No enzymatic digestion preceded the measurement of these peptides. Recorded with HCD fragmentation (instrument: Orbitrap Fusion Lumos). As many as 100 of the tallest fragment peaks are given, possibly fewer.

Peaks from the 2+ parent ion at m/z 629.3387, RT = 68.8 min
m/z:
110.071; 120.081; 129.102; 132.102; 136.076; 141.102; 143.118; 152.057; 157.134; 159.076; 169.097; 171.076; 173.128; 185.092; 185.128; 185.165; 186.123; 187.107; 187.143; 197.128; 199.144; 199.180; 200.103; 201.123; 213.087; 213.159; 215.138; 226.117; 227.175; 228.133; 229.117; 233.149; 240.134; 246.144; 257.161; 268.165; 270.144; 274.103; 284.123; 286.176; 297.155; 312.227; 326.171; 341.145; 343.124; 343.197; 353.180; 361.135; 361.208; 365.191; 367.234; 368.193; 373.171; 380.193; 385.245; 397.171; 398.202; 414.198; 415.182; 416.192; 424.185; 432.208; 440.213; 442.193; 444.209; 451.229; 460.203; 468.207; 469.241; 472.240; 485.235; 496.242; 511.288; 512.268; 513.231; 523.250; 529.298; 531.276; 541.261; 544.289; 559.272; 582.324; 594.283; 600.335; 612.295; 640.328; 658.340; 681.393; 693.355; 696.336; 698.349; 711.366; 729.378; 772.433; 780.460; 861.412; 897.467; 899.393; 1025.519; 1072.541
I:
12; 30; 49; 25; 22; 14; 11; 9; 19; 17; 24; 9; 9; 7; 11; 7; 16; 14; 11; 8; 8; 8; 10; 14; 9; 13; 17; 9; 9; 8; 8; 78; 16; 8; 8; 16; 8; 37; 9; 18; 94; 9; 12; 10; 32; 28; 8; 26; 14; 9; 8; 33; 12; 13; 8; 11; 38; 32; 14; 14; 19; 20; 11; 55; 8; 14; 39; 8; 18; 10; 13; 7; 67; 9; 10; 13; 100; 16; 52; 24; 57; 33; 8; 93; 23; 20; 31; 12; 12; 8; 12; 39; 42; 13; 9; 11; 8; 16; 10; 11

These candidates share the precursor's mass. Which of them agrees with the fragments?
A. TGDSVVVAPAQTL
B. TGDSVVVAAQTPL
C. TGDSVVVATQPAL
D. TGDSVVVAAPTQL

The answer is A.

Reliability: confident, 99%
Peak annotations:
  529.298 y5
  297.155 int PAQ
  600.335 y6
  233.149 y2
  511.288 y5-H2O
  559.272 b6
  442.193 b5-H2O
  541.261 b6-H2O
  729.378 b8
  460.203 b5
  711.366 b8-H2O
  398.202 int PAQT
  274.103 b3
  368.193 int APAQ
  582.324 y6-H2O
  343.124 b4-H2O
  658.340 b7
  343.197 y3-H2O
  361.135 b4
  132.102 y1
  169.097 int AP
  432.208 a5
  640.328 b7-H2O
  286.176 int SVV
  215.138 y2-H2O
  159.076 b2
  268.165 int VAP
  531.276 a6
  240.134 int APA
  141.102 int AP-CO
  361.208 y3
  187.107 int SV
  681.393 y7-H2O
  1025.519 b11
  200.103 int AQ
  780.460 y8-H2O
  512.268 y5-NH3
  897.467 b10
  199.144 int VV
  367.234 int VVAP
  385.245 int SVVV